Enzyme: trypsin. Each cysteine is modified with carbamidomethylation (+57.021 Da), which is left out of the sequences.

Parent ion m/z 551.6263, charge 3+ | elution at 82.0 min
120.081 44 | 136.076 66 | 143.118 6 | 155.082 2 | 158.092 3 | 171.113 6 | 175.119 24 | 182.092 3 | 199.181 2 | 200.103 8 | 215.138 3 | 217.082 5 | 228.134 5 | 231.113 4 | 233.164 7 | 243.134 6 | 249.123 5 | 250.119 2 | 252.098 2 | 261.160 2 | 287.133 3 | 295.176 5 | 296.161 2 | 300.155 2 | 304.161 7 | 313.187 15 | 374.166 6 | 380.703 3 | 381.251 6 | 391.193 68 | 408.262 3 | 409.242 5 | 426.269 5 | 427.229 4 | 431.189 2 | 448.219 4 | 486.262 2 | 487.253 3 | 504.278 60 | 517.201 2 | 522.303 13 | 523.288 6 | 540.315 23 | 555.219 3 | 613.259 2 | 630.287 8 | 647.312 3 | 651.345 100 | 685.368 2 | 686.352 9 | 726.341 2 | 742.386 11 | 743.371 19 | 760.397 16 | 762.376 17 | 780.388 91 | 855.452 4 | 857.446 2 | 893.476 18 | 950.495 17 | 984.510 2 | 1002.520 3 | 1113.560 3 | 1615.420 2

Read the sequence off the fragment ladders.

The uncharged mass of the precursor at m/z 551.6263 (3+) is 1651.857 Da.

y series, C-terminal residue first, counted from water plus a proton (19.018):
y1 175.119: +156.101 = R
y2 304.161: +129.042 = E
y3 391.193: +87.032 = S
y4 504.278: +113.085 = L/I
y5 651.345: +147.067 = F
y6 780.388: +129.043 = E
y7 893.476: +113.088 = L/I
y8 950.495: +57.019 = G
y9 1113.560: +163.065 = Y
Last y ion to MH+: 539.30 = a gap (residues unknown)

With a proton (1.007) as the starting point, the b ladder from the N-terminus reads:
b2 200.103: +199.096 = maybe A + Q; order not shown
b3 313.187: +113.084 = L/I
b4 426.269: +113.082 = L/I
b5 540.315: +114.046 = N
b7 760.397: +220.082 = maybe G + Y; order not shown
b9 1002.520: +242.123 = maybe E + L/I, or K + N; order not shown

The steps fix {199.096}LLNYGLEFLSER, where a mass stands for residues that they leave open. I and L are not distinguished.

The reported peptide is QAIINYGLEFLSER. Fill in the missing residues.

The gap of 199.096 is QA, calculated 199.096.
The whole peptide comes to 1651.857 Da, against 1651.857 measured.

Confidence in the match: almost certain, 99%
Peak labels: 120.081 imm F, 136.076 imm Y, 143.118 internal-GL-CO, 158.092 y1-NH3+, 171.113 internal-GL, 175.119 y1+, 182.092 b2-H2O+, 200.103 b2+, 215.138 internal-LE-CO, 217.082 internal-SE, 228.134 internal-IN, 233.164 internal-FL-CO, 243.134 internal-LE, 261.160 internal-FL, 287.133 y2-NH3+, 295.176 b3-H2O+, 296.161 b3-NH3+, 300.155 internal-GLE, 304.161 y2+, 313.187 b3+, 374.166 y3-NH3+, 391.193 y3+, 408.262 b4-H2O+, 409.242 b4-NH3+, 426.269 b4+, 448.219 internal-INYG, 486.262 y4-H2O+, 487.253 y4-NH3+, 504.278 y4+, 522.303 b5-H2O+, 523.288 b5-NH3+, 540.315 b5+, 651.345 y5+, 685.368 b6-H2O+, 686.352 b6-NH3+, 742.386 b7-H2O+, 743.371 b7-NH3+, 760.397 b7+, 762.376 y6-H2O+, 780.388 y6+, 893.476 y7+, 950.495 y8+, 984.510 b9-H2O+, 1002.520 b9+, 1113.560 y9+